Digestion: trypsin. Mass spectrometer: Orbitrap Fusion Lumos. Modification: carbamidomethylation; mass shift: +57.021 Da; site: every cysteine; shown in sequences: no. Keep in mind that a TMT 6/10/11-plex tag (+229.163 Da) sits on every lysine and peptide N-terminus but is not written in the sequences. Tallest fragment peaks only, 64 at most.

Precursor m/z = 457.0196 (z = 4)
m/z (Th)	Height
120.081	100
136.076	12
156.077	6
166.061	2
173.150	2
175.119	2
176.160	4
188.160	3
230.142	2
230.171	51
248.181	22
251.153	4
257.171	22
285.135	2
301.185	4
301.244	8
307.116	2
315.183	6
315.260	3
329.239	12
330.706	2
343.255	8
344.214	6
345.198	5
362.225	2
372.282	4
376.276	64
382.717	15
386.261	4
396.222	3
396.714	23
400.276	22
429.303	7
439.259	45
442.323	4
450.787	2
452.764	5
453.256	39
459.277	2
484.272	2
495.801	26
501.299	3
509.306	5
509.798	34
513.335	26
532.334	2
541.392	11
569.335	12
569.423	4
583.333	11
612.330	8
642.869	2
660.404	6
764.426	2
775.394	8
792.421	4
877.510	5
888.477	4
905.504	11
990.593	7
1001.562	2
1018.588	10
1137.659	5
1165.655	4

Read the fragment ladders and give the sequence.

Precursor m/z = 457.0196, charge = 4+, neutral mass = 1824.049 Da.

For the y series, read from the C-terminus and start from water plus a proton (19.018):
y1 376.276: +357.258 = K(+229.16)
y2 513.335: +137.059 = H
y3 660.404: +147.069 = F
Subtracting the last y ion from MH+: 1164.65 = a gap (residues unknown)

Series: b; read from: N-terminus; start: a proton (1.007):
b1 345.198: +344.191 = D with the terminal +229.16
b2 501.299: +156.101 = R
b4 792.421: +291.122 = tentatively Q + Y, order unknown
b5 905.504: +113.083 = L/I
b6 1018.588: +113.084 = L/I
b7 1165.655: +147.067 = F
How far from the last b ion to MH+ minus water? 641.39 = a gap (residues unknown)

The steps fix DR(291.122 Da)LLFFHK, where a mass stands for residues that they leave open. L is written for L/I.

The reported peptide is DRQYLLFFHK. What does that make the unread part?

- QY: calculated 291.122, observed 291.122
Its calculated mass is 1824.045 Da, and the precursor gives 1824.049.

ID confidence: very strong, 99%
Peak identities: 376.276 [y1]; 513.335 [y2]; 257.171 [y2^2]; 660.404 [y3]; 330.706 [y3^2]; 345.198 [b1]; 501.299 [b2]; 251.153 [b2^2]; 315.183 [b3^2]; 792.421 [b4]; 396.714 [b4^2]; 905.504 [b5]; 453.256 [b5^2]; 1018.588 [b6]; 509.798 [b6^2]; 1165.655 [b7]; 583.333 [b7^2]; 484.272 [b2-NH3]; 612.330 [b3-NH3]; 775.394 [b4-NH3]; 888.477 [b5-NH3]; 1001.562 [b6-NH3]; 764.426 [a4]; 877.510 [a5]; 990.593 [a6]; 1137.659 [a7]; 452.764 [parent-NH3^4]; 285.135 [int(FH)]; 120.081 [imm(F)]; 136.076 [imm(Y)]; 230.171 [cleaved tag]